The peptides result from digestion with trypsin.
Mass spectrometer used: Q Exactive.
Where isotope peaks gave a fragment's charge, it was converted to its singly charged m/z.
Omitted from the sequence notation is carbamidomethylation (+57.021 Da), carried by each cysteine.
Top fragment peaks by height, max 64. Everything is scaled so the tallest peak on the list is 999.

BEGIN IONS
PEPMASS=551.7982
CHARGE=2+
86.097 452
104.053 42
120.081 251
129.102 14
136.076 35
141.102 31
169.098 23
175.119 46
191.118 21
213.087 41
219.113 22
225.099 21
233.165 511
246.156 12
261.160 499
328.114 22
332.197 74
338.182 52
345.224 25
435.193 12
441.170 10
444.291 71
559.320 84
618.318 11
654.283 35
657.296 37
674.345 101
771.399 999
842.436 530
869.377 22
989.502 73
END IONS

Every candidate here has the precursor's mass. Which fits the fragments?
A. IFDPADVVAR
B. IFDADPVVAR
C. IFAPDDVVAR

Answer: C (IFAPDDVVAR). b and y ions matched in the spectrum: 8 for A, 7 for B and 11 for C.

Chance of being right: 0.99
Labelled peaks: imm L/I = 86.10, imm F = 120.08, int. AP-CO = 141.10, int. AP = 169.10, y1 = 175.12, int. FA-CO = 191.12, int. PD = 213.09, int. FA = 219.11, a2 = 233.17, y2 = 246.16, b2 = 261.16, int. PDD = 328.11, b3 = 332.20, y3 = 345.22, y4 = 444.29, y5 = 559.32, y6 = 674.35, y7 = 771.40, y8 = 842.44, y9 = 989.50